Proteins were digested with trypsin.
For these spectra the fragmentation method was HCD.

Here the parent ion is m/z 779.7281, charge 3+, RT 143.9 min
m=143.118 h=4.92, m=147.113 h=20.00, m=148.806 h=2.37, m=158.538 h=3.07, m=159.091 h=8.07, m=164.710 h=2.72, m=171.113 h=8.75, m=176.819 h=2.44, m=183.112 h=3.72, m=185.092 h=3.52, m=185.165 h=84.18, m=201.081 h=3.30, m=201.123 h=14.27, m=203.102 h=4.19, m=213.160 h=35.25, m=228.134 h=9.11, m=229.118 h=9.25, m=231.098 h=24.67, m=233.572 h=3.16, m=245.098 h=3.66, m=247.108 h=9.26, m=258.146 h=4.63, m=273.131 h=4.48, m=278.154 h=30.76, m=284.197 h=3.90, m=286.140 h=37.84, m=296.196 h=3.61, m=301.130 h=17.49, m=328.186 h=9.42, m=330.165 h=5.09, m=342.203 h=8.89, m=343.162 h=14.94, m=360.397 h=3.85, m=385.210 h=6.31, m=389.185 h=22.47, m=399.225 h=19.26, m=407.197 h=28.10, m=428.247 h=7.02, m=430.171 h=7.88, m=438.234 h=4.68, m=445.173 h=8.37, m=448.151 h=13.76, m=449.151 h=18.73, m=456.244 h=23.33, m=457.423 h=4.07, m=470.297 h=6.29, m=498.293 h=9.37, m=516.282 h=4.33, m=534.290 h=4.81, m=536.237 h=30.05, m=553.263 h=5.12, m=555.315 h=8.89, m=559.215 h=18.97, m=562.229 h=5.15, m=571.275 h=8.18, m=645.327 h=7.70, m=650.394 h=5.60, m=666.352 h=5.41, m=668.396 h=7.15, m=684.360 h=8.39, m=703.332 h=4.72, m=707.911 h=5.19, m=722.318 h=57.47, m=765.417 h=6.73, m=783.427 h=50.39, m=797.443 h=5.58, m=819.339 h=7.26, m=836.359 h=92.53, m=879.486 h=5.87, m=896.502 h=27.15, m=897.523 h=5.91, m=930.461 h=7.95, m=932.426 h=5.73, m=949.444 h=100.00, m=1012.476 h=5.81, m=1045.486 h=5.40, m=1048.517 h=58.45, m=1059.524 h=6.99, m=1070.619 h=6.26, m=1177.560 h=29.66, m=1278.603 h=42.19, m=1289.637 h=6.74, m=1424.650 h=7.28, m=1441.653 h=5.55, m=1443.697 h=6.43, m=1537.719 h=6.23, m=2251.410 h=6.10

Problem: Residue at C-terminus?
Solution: Residue: lysine (K).

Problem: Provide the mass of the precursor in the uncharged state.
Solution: First m/z − 1.00728, then × 3: 2336.162 Da.

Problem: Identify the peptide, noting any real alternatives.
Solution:
  LVDGLGLDLYTEVINWEEMK (99%)

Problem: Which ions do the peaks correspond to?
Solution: y(1) 147.113; y(2) 278.154; y(3) 407.197; y(4) 536.237; y(5) 722.318; y(6) 836.359; y(7) 949.444; y(8) 1048.517; y(9) 1177.560; y(10) 1278.603; y(11) 1441.653; b(2) 213.160; b(3) 328.186; b(4) 385.210; b(5) 498.293; b(6) 555.315; b(7) 668.396; b(8) 783.427; b(9) 896.502; y(3)-H2O 389.185; y(6)-NH3 819.339; y(7)-NH3 932.426; y(11)-NH3 1424.650; y(12)-NH3 1537.719; b(7)-H2O 650.394; b(8)-H2O 765.417; a(2) 185.165; a(5) 470.297; GL-CO internal 143.118; GL internal 171.113; LD-CO internal 201.123; TE-CO internal 203.102; IN internal 228.134; LD internal 229.118; TE internal 231.098; LGL internal 284.197; DGL internal 286.140; NW internal 301.130; TEV internal 330.165; LDL internal 342.203; DGLG internal 343.162; LGLD internal 399.225; NWE internal 430.171; WEE internal 445.173; EVIN internal 456.244; NWEE internal 559.215; imm. W 159.091

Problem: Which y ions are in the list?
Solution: y1, y2, y3, y4, y5, y6, y7, y8, y9, y10 and y11.

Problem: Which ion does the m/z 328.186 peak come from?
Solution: mz=328.186; ion=b(3); description=the first 3 residues (LVD), charge 1+

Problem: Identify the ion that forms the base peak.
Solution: mz=949.444; ion=y(7); description=the last 7 residues (INWEEMK), charge 1+

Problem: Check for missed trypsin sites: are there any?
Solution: No missed cleavages.